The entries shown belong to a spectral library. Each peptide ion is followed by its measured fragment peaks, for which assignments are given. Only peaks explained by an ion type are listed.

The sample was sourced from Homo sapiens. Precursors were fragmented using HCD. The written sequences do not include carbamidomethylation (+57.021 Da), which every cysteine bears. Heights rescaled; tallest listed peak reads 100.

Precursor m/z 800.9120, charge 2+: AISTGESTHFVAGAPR
BEGIN PEAKS
102.056: 6 = immonium E
110.072: 6 = immonium H
120.082: 11 = immonium F
157.134: 62 = a2
175.120: 29 = y1
185.130: 36 = b2
201.124: 10 = internal-IS
255.147: 8 = y2-NH3
272.173: 12 = y2
343.210: 7 = y3
400.233: 25 = y4
471.271: 55 = y5
521.778: 7 = y10++
570.337: 33 = y6
665.332: 34 = b14++
665.838: 36 = b14++ M+1
699.844: 10 = y14-H2O++
700.350: 11 = y14-H2O++ M+1
708.851: 100 = y14++
717.407: 38 = y7
765.394: 12 = y15++
854.455: 32 = y8
955.508: 9 = y9
1031.468: 24 = b10
1042.541: 34 = y10
1171.591: 27 = y11
1228.609: 27 = y12
1329.652: 11 = b14
1416.690: 49 = y14
END PEAKS
How sure: very high, 99%